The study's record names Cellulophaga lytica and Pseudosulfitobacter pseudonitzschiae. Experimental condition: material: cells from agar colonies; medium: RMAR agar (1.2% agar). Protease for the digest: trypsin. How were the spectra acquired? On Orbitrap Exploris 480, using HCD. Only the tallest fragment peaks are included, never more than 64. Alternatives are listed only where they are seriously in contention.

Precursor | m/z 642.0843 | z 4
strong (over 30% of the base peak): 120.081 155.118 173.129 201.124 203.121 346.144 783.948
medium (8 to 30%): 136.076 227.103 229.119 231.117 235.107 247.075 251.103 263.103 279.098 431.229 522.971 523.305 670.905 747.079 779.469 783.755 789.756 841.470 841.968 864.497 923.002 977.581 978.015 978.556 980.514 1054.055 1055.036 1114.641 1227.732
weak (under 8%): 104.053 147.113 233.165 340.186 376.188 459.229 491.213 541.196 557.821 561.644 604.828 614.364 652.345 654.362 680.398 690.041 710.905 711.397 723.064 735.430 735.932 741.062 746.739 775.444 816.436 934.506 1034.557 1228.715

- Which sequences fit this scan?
  VMDIFDYDPEILHIFSRDVLK
Confidence in the match: secure

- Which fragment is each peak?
  104.053 imm. M, 120.081 imm. F, 136.076 imm. Y, 147.113 y1, 201.124 DI-CO internal, 203.121 a2, 227.103 PE internal, 229.119 DI internal, 231.117 b2, 235.107 FS internal, 247.075 MD internal, 251.103 DY-CO internal, 263.103 FD internal, 279.098 DY internal, 340.186 PEI internal, 346.144 b3, 376.188 DIF internal, 459.229 b4, 491.213 DIFD internal, 522.971 y13³⁺, 523.305 y13³⁺ iso1, 541.196 FDYD internal, 557.821 y9²⁺, 614.364 y10²⁺, 670.905 y11²⁺, 735.430 y12²⁺, 735.932 y12²⁺ iso1, 775.444 y13-NH3²⁺, 783.948 y13²⁺, 841.470 y14²⁺, 841.968 y14²⁺ iso1, 864.497 y7, 923.002 y15²⁺, 977.581 y8, 980.514 y16²⁺, 1054.055 y17²⁺, 1114.641 y9, 1227.732 y10

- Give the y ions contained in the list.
  y1, y7, y8, y9, y10, y11, y12, y13, y14, y15, y16 and y17.

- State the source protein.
  Nicotinamide mononucleotide adenylyltransferase (Celly_2735, F0RAI9, Cellulophaga lytica), residues 427 to 447.

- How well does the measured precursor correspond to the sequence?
  Against the calculated m/z of 642.0819, the error is +3.7 ppm.

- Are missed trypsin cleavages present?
  The count is 1, after R17.